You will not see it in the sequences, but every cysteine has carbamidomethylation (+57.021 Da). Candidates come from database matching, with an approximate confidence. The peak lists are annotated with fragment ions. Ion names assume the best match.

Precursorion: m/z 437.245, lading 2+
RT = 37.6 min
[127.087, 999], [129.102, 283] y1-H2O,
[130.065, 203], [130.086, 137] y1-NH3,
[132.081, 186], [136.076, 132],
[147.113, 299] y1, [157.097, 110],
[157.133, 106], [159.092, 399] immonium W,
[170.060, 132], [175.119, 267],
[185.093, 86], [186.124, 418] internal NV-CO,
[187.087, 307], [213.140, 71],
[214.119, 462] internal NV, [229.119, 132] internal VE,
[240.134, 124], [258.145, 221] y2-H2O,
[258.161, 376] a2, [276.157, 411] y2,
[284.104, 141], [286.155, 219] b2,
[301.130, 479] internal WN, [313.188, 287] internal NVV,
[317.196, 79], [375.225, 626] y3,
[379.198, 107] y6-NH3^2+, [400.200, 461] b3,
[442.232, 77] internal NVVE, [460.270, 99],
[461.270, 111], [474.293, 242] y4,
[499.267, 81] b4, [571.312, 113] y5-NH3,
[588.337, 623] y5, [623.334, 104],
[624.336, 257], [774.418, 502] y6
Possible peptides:
#1 VWNVVEK (99%)
Modifications: none; Molecular formula: C41H64N10O11; Theoretical neutral mass: 872.4756 Da; Matched intensity: 66%; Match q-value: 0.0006; Protein's organism: Zalophus californianus

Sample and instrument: Sample species: Zalophus californianus. Re-analysis of undepleted plasma from California sea lions with or without chronic domoic acid toxicosis, to find candidate protein markers of the disease. 31 plasma samples (14 with toxicosis, 17 without) were analysed in randomized order by label-free shotgun proteomics, with a pooled sample as technical replicate. Conditions of this sample: material: plasma, undepleted. Cleaved with trypsin. Instrument of acquisition: Orbitrap Fusion Lumos.